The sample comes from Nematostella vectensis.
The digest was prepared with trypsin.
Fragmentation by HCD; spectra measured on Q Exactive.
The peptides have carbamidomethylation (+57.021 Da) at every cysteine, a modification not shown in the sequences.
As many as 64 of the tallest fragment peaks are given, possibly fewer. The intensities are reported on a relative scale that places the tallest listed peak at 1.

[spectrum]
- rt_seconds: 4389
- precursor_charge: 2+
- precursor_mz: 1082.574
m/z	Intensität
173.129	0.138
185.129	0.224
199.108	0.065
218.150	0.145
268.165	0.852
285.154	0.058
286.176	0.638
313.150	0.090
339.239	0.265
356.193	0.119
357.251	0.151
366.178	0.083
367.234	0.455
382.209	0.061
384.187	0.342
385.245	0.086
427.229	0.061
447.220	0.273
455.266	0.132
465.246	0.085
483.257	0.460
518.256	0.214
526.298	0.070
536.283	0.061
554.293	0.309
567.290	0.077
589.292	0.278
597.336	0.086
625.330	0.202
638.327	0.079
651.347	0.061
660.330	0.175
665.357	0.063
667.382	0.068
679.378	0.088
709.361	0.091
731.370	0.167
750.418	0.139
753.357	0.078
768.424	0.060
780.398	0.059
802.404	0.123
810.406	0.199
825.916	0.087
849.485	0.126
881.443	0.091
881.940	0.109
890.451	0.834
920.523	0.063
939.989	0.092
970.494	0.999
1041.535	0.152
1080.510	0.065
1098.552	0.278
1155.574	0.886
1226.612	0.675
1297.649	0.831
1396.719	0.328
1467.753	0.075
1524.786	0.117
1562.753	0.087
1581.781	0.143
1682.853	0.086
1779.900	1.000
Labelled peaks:
  218.150 y2
  518.256 y6
  589.292 y7
  660.330 y8
  731.370 y9
  802.404 y10
  970.494 y12
  1041.535 y13
  1098.552 y14
  1155.574 y15
  1226.612 y16
  1297.649 y17
  1396.719 y18
  1467.753 y19
  1524.786 y20
  1682.853 y22
  1779.900 y23
  890.451 y23^2
  939.989 y24^2
  185.129 b2
  286.176 b3
  385.245 b4
  768.424 b9
  881.443 y23-H2O^2
  881.940 y23-NH3^2
  268.165 b3-H2O
  367.234 b4-H2O
  679.378 b8-H2O
  750.418 b9-H2O
  849.485 b10-H2O
  920.523 b11-H2O
  357.251 a4
  199.108 int. PT
  285.154 int. GGAV
  313.150 int. PTGG
  382.209 int. PAAAA
  384.187 int. PTGGA
  483.257 int. PTGGAV
Interpretation: LATVPTGGAVAAGGAPAAAAAGGDAKA
Certainty: very strong
Modifications: none; Molecular formula: C92H154N28O32; Calculated mass: 2163.1284 Da; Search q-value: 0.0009; Precursor neutral mass: 2163.133 Da; Residues whose order the peaks leave open: L1-A2, T6-G7, P16-A17, G22-A25, K26-A27